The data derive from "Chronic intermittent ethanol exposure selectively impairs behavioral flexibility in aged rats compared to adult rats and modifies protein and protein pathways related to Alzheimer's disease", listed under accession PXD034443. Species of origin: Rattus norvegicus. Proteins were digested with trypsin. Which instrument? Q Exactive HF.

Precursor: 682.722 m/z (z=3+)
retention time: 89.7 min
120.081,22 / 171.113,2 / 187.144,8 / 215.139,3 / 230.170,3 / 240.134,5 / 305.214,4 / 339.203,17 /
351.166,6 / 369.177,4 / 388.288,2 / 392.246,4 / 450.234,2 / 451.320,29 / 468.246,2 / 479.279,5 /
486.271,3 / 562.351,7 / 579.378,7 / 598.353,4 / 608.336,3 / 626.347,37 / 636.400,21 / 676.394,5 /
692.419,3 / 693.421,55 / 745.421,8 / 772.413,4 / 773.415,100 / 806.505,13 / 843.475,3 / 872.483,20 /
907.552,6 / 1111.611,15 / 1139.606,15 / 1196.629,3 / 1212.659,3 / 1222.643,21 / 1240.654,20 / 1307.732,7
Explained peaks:
m/z 451.32: y1
m/z 579.38: y2
m/z 636.40: y3
m/z 693.42: y4
m/z 806.51: y5
m/z 907.55: y6
m/z 392.25: b1
m/z 479.28: b2
m/z 626.35: b3
m/z 773.42: b4
m/z 872.48: b5
m/z 1139.61: b8
m/z 1240.65: b9
m/z 562.35: y2-17
m/z 676.39: y4-17
m/z 608.34: b3-18
m/z 1222.64: b9-18
m/z 598.35: a3
m/z 745.42: a4
m/z 1111.61: a8
m/z 1212.66: a9
m/z 171.11: internal GL
m/z 187.14: internal LT-28
m/z 215.14: internal LT
m/z 369.18: internal N[-17.0265]GLT
m/z 120.08: F immonium
m/z 305.21: whole tag
Assignment: [+304.2071]-SSFFVN[-17.0265]GLTLGGQK[+304.2071] [likely, 70%]